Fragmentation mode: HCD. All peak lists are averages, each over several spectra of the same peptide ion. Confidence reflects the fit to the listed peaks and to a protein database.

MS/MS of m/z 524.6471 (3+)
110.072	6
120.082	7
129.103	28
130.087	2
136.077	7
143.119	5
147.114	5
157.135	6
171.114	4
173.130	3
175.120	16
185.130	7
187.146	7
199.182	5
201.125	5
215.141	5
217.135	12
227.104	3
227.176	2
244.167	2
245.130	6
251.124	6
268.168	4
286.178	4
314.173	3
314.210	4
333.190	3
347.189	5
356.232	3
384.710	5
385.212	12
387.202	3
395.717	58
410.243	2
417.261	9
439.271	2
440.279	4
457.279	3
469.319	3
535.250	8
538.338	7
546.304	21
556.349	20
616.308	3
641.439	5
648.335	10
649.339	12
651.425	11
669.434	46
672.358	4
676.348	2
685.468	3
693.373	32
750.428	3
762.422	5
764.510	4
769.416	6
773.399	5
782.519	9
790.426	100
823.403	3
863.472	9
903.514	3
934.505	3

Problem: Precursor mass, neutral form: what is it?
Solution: M = (m/z − 1.00728) × 3 = 1570.919 Da.

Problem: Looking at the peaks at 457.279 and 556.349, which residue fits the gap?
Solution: The distance between the peaks is 99.070, which fits the residue mass of valine (V), 99.068.

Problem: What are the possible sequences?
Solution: GGIKTVLIPFENKR
Conf.: high
Next best: none

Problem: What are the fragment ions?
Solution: immonium F (120.08), internal-GI-CO (143.12), internal-GI (171.11), internal-TV-CO (173.13), y1 (175.12), internal-LI-CO (199.18), internal-TV (201.13), internal-PF-CO (217.14), internal-LI (227.18), internal-PF (245.13), internal-TVL (314.21), y5++ (347.19), b4 (356.23), y6-NH3++ (387.20), y6++ (395.72), y3 (417.26), b5-H2O (439.27), b5 (457.28), b6-H2O (538.34), y4 (546.30), b6 (556.35), internal-PFENK (616.31), a7 (641.44), b7-H2O (651.43), b7 (669.43), y5-NH3 (676.35), y5 (693.37), b8-H2O (764.51), y6-NH3 (773.40), b8 (782.52), y6 (790.43), y7 (903.51)